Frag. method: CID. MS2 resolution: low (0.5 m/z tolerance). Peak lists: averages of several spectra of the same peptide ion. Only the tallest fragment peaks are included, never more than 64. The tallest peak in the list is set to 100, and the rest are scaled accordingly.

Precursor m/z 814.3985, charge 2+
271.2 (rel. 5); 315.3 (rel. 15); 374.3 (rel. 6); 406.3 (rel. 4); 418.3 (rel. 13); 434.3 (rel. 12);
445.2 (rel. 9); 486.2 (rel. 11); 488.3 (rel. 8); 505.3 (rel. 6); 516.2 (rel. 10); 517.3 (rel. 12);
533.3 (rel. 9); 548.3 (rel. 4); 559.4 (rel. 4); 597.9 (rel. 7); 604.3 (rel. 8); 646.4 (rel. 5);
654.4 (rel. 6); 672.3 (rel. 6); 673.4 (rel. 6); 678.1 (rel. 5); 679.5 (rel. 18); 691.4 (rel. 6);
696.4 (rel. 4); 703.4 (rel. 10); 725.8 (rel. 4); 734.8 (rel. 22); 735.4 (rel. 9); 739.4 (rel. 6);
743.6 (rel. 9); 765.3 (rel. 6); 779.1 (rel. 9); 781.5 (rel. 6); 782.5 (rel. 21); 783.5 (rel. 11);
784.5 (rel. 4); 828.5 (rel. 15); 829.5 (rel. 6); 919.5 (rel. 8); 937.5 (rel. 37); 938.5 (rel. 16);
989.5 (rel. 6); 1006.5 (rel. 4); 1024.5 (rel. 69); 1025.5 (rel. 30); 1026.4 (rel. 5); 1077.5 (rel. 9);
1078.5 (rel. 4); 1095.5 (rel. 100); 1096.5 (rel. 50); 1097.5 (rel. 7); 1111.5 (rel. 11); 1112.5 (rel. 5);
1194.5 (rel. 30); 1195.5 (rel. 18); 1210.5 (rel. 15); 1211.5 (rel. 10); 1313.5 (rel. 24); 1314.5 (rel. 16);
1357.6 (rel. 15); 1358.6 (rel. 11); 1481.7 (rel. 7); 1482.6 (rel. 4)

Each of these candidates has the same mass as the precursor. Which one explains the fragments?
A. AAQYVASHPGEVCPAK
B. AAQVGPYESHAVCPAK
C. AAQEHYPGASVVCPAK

A - AAQYVASHPGEVCPAK.

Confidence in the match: 99%
Peak identities: {"271.2": "b3", "315.3": "y3", "406.3": "a4", "418.3": "y4", "434.3": "b4", "505.3": "a5", "516.2": "b5-17", "517.3": "y5", "533.3": "b5", "548.3": "y11^2+", "597.9": "y12^2+", "604.3": "b6", "646.4": "y6", "673.4": "b7-18", "679.5": "y13^2+", "691.4": "b7", "703.4": "y7", "743.6": "y14^2+", "779.1": "y15^2+", "782.5": "y8-18", "783.5": "y8-18 isotope", "828.5": "b8", "829.5": "b8 isotope", "919.5": "y9-18", "937.5": "y9", "938.5": "y9 isotope", "1006.5": "y10-18", "1024.5": "y10", "1025.5": "y10 isotope", "1077.5": "y11-18", "1095.5": "y11", "1096.5": "y11 isotope", "1111.5": "b11", "1112.5": "b11 isotope", "1194.5": "y12", "1195.5": "y12 isotope", "1210.5": "b12", "1211.5": "b12 isotope", "1313.5": "b13", "1314.5": "b13 isotope", "1357.6": "y13", "1358.6": "y13 isotope", "1481.7": "b15", "1482.6": "b15 isotope"}